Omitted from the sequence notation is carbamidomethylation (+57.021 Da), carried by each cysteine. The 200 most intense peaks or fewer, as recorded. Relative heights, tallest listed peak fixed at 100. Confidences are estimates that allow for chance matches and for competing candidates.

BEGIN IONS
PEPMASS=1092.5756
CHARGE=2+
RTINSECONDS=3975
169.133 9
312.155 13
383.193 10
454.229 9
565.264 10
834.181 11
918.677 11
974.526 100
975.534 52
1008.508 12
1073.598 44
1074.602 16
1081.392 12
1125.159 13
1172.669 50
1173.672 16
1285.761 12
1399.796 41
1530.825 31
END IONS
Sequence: EAPVDAAMNLVVPFEVIVDR
Estimated confidence: 90%
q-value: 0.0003
Protein's organism: Nezara viridula
Matched peaks: 312.155 internal PVD; 383.193 internal APVD; 454.229 internal PVDAA; 565.264 b6-H2O; 974.526 y8; 975.534 y8 13C; 1073.598 y9; 1074.602 y9 13C; 1172.669 y10; 1173.672 y10 13C; 1285.761 y11; 1399.796 y12; 1530.825 y13

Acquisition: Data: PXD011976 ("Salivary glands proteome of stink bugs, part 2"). The biological material was derived from Nezara viridula. Experimental condition: material: salivary glands; sex and stage: mature female; extract: soluble protein extract, trypsin digest. Cleavage enzyme: trypsin. Analysis was carried out on Q Exactive Plus.